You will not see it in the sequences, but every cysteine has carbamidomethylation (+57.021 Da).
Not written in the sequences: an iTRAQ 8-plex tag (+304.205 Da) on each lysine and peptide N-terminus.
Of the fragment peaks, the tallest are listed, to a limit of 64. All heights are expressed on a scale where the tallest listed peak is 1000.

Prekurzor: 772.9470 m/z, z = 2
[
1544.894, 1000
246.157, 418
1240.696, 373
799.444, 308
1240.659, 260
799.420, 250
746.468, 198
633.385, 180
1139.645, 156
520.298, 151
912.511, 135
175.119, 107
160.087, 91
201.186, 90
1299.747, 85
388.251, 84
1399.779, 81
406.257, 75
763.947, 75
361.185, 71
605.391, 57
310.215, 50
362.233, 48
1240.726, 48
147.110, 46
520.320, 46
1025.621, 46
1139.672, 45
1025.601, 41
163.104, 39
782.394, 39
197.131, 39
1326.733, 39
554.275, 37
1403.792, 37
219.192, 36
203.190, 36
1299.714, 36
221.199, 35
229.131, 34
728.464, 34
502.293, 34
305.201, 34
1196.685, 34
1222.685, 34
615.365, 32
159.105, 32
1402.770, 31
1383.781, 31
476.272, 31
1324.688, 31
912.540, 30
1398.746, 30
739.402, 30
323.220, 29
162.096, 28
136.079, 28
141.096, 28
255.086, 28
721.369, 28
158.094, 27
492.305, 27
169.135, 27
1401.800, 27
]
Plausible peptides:
* TNIIPVIEDAR - probable, 85%
* TNIIPVLEDAR - unlikely, 10%
The sequence fits with Ile and with Leu.
Modifications: only the fixed ones | Formula: C61[13C]7H117N18[15N]O21 | Precursor mass error: -5.3 ppm | Explained intensity: 56% | Cleavages seen: 7 of 10 | Measured neutral mass: 1543.879 Da
Assignments (best match): {"y1": 175.119, "y2": 246.157, "y3": 361.185, "y7": 799.420, "y8": 912.511, "y9": 1025.601, "y10": 1139.645, "b1": 406.257, "b2": 520.298, "b3": 633.385, "b4": 746.468, "b9": 1299.747, "y1-NH3": 158.094, "y2-NH3": 229.131, "y7-NH3": 782.394, "b2-H2O": 502.293, "b3-H2O": 615.365, "b4-H2O": 728.464, "a2": 492.305, "a3": 605.391, "precursor-H2O²⁺": 763.947, "precursor": 1544.894}

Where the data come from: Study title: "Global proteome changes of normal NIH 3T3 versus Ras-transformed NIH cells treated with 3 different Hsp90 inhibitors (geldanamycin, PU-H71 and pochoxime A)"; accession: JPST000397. The analysed material came from Mus musculus. Digestion of the proteins employed trypsin. The peptides were measured on TripleTOF 5600.